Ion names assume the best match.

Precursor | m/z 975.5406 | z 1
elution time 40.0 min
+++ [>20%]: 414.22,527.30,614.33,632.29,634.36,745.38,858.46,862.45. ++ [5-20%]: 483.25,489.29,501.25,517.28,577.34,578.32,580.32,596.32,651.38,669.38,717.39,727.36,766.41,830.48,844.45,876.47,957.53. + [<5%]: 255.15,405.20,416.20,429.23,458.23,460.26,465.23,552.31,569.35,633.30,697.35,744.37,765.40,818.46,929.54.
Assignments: {"414.22": "int(PMGK)", "460.26": "int(KSML)", "501.25": "int(PMGKS)", "527.30": "b5", "577.34": "y5", "596.32": "b6-H2O", "614.33": "b6", "632.29": "int(PMGKSM)", "633.30": "int(PMGKSM) 13C", "634.36": "y6", "717.39": "a7", "727.36": "b7-H2O", "745.38": "b7", "765.40": "y7", "830.48": "a8", "844.45": "y8-H2O", "858.46": "b8", "862.45": "y8", "957.53": "p-H2O"}
Assignment: IPMGKSMLV [secure, 99%]
Calculated monoisotopic mass: 974.5293 Da; Mass error: +4.1 ppm; Backbone bonds with an ion: 8 of 8; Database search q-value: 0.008; Protein's organism: Homo sapiens

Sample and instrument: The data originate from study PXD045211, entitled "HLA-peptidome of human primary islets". The sample material stems from Homo sapiens. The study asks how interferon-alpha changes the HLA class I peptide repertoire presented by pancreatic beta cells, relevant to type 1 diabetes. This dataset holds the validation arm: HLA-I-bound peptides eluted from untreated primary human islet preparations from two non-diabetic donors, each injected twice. The sample: material: pancreatic islets; clinical group: non-diabetic donor; treatment: none (untreated); extract: HLA class I-bound peptides (W6/32 immunoprecipitation). No protease step here; the peptides were measured undigested. Instrument for these spectra: timsTOF SCP.